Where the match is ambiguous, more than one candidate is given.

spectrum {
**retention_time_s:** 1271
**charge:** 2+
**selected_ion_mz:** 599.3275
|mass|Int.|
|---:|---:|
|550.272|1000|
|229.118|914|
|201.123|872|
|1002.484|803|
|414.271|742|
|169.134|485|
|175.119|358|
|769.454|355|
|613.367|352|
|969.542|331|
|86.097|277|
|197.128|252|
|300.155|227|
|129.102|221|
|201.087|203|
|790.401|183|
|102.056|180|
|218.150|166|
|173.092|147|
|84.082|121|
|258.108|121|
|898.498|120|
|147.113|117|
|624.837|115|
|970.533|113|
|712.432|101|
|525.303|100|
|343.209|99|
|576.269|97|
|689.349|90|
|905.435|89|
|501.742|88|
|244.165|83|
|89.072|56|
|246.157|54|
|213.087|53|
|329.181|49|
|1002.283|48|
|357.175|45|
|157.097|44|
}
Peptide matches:
- VEAEGVAQPVAK (confidence 0.99)
Mass error: +0.3 ppm | Bonds covered: 8 of 11 | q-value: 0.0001 | Protein: LysM domain protein (MXAN_2062, Q1DAN2) | Taxon: Myxococcus xanthus
Interpreted peaks: 229.12: b2, 201.12: a2, 414.27: y4, 769.45: y8, 613.37: y6, 969.54: y10, 300.16: b3, 129.10: y1-H2O, 201.09: internal-EA, 102.06: imm(E), 218.15: y2, 173.09: internal-EA-CO, 84.08: imm(K-NH3), 258.11: internal-AEG, 898.50: y9, 147.11: y1, 712.43: y7, 525.30: y5-NH3, 357.18: internal-AEGV, 157.10: internal-GV
Looks chimeric with: VPPDTLASQDR [z=2] - 175.12: y1, 197.13: b2, 576.27: y5, 790.40: y7, 905.44: y8, 1002.48: y9

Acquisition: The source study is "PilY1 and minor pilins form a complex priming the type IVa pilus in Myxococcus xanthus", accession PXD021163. The sample material stems from Myxococcus xanthus DK 1622. Sample conditions: strain: DK1622 derivative. The sample was digested using trypsin. Instrument for these spectra: Q Exactive.